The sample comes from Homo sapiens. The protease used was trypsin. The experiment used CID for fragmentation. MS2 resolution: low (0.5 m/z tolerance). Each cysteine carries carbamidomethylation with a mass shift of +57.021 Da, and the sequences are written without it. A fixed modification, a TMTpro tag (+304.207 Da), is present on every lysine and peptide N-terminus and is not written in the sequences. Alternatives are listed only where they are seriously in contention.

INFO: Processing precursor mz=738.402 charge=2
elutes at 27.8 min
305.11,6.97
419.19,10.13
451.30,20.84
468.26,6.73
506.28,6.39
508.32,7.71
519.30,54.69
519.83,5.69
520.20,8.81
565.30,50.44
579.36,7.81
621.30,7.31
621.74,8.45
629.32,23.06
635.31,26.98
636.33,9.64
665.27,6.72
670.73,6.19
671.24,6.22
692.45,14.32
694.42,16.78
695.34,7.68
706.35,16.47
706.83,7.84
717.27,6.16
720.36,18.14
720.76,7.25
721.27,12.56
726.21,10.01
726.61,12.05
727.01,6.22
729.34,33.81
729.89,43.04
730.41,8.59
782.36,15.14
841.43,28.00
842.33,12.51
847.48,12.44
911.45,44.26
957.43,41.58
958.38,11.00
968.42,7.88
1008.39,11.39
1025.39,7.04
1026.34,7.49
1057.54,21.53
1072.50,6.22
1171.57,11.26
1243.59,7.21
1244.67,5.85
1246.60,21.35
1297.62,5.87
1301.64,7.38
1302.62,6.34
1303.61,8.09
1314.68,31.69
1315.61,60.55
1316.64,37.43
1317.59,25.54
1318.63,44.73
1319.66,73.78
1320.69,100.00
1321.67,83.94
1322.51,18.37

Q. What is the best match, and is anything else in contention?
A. NSEFEGGK [very strong]

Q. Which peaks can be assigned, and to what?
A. 451.30: y1, 508.32: y2, 565.30: y3, 694.42: y4, 841.43: y5, 1057.54: y7, 419.19: b1, 506.28: b2, 635.31: b3, 782.36: b4, 911.45: b5, 968.42: b6, 1025.39: b7, 1008.39: b7-NH3, 729.34: prec-H2O++, 636.33: b3 M+1, 695.34: y4 M+1, 842.33: y5 M+1

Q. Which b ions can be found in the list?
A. b1, b2, b3, b4, b5, b6 and b7.

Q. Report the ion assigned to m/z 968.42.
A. m/z 968.42 is b6: the first 6 residues (NSEFEG), charge 1+.

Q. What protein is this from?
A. Nuclear pore complex protein Nup88 (NUP88, Q99567), residues 143 to 150.

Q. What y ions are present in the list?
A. y1, y2, y3, y4, y5 and y7.